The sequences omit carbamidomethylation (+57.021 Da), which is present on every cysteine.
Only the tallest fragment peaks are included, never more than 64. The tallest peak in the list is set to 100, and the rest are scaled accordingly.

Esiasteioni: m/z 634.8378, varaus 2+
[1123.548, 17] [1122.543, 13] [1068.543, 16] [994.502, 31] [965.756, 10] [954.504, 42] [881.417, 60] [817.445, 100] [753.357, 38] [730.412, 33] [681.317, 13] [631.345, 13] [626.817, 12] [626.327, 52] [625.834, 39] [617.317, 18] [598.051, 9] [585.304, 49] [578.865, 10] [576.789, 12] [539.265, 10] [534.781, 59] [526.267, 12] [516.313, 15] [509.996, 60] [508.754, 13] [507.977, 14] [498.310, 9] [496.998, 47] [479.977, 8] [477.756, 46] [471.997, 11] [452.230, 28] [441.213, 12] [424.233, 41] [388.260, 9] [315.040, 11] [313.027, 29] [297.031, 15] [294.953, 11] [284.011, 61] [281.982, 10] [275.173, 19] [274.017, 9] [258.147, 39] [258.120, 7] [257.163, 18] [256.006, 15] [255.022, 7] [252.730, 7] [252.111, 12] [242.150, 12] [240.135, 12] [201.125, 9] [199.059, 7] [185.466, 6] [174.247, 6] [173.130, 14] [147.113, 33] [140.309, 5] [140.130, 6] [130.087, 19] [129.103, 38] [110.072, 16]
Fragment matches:
- 147.11: y1+
- 275.17: y2+
- 388.26: y3+
- 516.31: y4+
- 631.35: y5+
- 730.41: y6+
- 817.45: y7+
- 954.50: y8+
- 477.76: y8++
- 1068.54: y9+
- 534.78: y9++
- 585.30: y10++
- 201.13: b2+
- 452.23: b4+
- 539.27: b5+
- 753.36: b7+
- 881.42: b8+
- 441.21: b8++
- 994.50: b9+
- 129.10: y1-H2O+
- 130.09: y1-NH3+
- 257.16: y2-H2O+
- 258.15: y2-NH3+
- 498.31: y4-H2O+
- 526.27: y9-NH3++
- 576.79: y10-NH3++
- 173.13: a2+
- 424.23: a4+
- 625.83: prec-H2O++
- 626.33: prec-NH3++
- 242.15: int. QL
- 252.11: int. NH
- 110.07: imm. H
Putative peptide: VTNHSVDQLQK (0.99)
Calculated mass: 1267.6521 Da; Precursor mass error: +7.1 ppm; Intensity explained: 67%; Measured neutral mass: 1267.661 Da; Residues whose order the peaks leave open: none

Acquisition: The material is from Homo sapiens. Fragmentation used: HCD.